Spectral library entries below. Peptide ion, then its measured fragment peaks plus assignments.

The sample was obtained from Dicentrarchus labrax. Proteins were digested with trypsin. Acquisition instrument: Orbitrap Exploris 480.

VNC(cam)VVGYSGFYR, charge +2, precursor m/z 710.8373
120.08	49	immonium F
129.10	28	VG-CO internal
132.08	33	?
133.04	176	immonium C(cam)
136.08	32	immonium Y
141.10	17	?
147.11	27	?
157.10	19	VG internal
158.09	17	y1-NH3
169.10	60	?
173.09	48	?
175.12	70	y1
185.09	15	?
186.12	31	a2
197.09	68	b2-NH3
199.14	19	?
201.09	29	?
214.12	223	b2
215.12	15	?
231.14	42	?
232.11	156	C(cam)V-CO internal
247.08	17	?
260.11	102	C(cam)V internal
265.13	18	?
266.11	33	?
267.15	16	?
275.08	120	NC(cam) internal
283.14	308	?
311.13	17	?
321.16	31	y2-NH3
323.13	28	?
329.13	29	?
337.19	85	?
338.18	34	y2
341.15	48	?
346.15	54	a3
354.21	24	?
357.12	61	b3-NH3
359.18	31	C(cam)VV internal
364.20	36	?
365.18	64	?
374.15	449	b3
382.21	150	?
419.12	16	?
428.20	41	?
445.22	30	a4
456.19	38	b4-NH3
465.20	20	?
473.22	94	b4
542.27	58	y4
543.27	19	?
612.28	23	b6-NH3
629.30	173	b6
693.31	23	?
792.37	150	b7
832.37	23	?
849.39	891	y7
931.46	28	?
948.46	999	y8
1030.57	17	?
1047.53	295	y9
1207.56	211	y10
1321.61	22	y11
1332.58	33	?
Probability: 0.99

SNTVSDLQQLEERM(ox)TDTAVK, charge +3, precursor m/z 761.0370
120.08	101	?
129.10	343	y1-H2O
130.09	180	y1-NH3
136.08	228	?
147.11	333	y1
155.12	94	?
157.06	181	?
172.07	217	?
173.13	247	?
175.12	285	?
185.06	159	b2-NH3
185.09	136	?
186.12	286	?
201.12	127	y4-NH3 2+
202.08	727	b2
213.09	116	?
217.08	85	?
246.18	140	y2
257.12	115	?
271.14	217	?
285.12	553	b3-H2O
303.13	436	b3
339.17	115	?
356.19	91	?
357.18	154	DLQ internal
384.19	190	b4-H2O
385.18	116	?
418.27	257	y4
464.26	182	?
549.33	104	?
576.29	97	?
632.83	188	?
688.34	230	?
690.34	214	?
717.35	93	b7
718.85	92	y12 2+
744.36	97	?
754.86	329	?
782.88	142	y13 2+
787.41	204	?
807.43	127	y14-CH4SO 2+
811.40	331	?
839.42	234	y14 2+
854.92	715	?
858.44	359	?
865.44	104	?
896.94	177	y15 2+
908.46	533	y16-CH4SO 2+
910.44	270	?
918.95	227	?
940.46	999	y16 2+
957.99	160	y17-CH4SO 2+
976.46	234	?
989.99	267	y17 2+
1005.51	372	?
1008.52	159	y18-CH4SO 2+
1010.48	120	?
1026.99	229	?
1040.52	215	y18 2+
1066.51	113	y9
1075.51	103	?
1136.55	133	?
1163.57	176	?
1250.60	309	?
Probability: 0.99